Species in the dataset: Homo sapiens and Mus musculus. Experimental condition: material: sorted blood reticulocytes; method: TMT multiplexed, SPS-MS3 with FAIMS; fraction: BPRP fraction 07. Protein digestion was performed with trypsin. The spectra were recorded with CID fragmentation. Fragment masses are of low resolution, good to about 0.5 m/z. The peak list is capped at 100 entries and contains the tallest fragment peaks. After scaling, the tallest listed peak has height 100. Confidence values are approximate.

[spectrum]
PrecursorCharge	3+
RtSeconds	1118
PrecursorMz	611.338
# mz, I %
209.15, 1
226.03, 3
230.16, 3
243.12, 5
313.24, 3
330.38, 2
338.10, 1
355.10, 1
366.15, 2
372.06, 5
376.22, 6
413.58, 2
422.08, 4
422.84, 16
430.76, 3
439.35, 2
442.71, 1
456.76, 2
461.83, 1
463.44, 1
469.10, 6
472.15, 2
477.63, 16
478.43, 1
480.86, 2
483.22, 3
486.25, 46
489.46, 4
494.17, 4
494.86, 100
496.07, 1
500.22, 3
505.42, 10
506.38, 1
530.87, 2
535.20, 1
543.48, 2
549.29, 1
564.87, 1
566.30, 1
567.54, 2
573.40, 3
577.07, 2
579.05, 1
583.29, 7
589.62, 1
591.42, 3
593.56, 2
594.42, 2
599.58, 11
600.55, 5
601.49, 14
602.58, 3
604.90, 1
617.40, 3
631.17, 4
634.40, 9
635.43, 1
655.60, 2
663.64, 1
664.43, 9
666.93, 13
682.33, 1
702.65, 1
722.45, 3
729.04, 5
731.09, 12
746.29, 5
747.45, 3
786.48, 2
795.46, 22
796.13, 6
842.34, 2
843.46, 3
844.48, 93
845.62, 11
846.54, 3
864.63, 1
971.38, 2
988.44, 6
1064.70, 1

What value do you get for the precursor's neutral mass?
Using (m/z − 1.00728) × 3, the mass is 1830.992 Da.

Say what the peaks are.
494.86 [b6²⁺] | 844.48 [y5] | 486.25 [b6-H2O²⁺ or b6-NH3²⁺] | 795.46 [y9²⁺] | 422.84 [y5²⁺] | 601.49 [y6²⁺] | 666.93 [y7²⁺] | 731.09 [y8²⁺] | 599.58 [b8²⁺] | 845.62 [y5 isotope] | 505.42 [y2] | 664.43 [b9²⁺] | 634.40 [y3] | 376.22 [y1] | 988.44 [b6] | 372.06 [b3] | 729.04 [b10²⁺] | 243.12 [b2] | 631.17 [b5] | 500.22 [b4] | 483.22 [b4-NH3] | 226.03 [b2-NH3] | 543.48 [b7²⁺] | 635.43 [y3 isotope] | 506.38 [y2 isotope]

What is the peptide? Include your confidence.
NQEQMK(+229.16)PLEEK(+229.16) [very high]

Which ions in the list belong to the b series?
b2, b3, b4, b5, b6, b7, b8, b9 and b10.